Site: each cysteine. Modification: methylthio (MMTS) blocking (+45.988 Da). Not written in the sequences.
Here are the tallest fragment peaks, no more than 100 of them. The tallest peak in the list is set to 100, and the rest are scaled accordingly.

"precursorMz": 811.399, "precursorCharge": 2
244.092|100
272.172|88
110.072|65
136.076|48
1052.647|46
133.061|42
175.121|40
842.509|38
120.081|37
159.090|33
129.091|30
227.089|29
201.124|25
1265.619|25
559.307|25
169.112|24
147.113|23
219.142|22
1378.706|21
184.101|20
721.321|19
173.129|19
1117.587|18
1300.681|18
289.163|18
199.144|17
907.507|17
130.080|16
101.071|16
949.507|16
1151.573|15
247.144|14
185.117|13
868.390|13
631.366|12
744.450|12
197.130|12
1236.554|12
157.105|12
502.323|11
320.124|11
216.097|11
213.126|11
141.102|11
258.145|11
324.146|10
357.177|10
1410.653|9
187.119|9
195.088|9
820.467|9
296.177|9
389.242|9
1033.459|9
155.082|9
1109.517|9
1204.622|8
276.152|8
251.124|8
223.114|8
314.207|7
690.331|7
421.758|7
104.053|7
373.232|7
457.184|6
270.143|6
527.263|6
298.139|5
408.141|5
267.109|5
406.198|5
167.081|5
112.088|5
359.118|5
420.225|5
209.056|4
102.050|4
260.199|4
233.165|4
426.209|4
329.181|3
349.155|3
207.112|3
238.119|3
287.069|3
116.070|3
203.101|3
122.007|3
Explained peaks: y1 at 147.113 | y2 at 276.152 | y3 at 389.242 | y4 at 502.323 | y5 at 631.366 | y6 at 744.450 | y7 at 907.507 | y9 at 1151.573 | y10 at 1265.619 | y11 at 1378.706 | b2 at 244.092 | b3 at 357.177 | y2-H2O at 258.145 | a2 at 216.097 | a3 at 329.181 | internal NDE at 359.118 | internal EYL at 406.198 | internal DEY at 408.141 | Q immonium at 101.071 | Y immonium at 136.076
ID: DQLNDEYLELLEK
Match confidence: 0.99
Alternatives: -
Formula: C71H112N16O27 | Intensity explained: 26% | Backbone bonds with an ion: 10 of 12 | Protein match: Coiled-coil domain-containing protein 93 (CCDC93, Q5ZKI4) | Location: 575-587 | Measured neutral mass: 1620.783 Da

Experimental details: The sample material stems from Gallus gallus. Enzyme: trypsin. Mass spectrometer used: Q Exactive.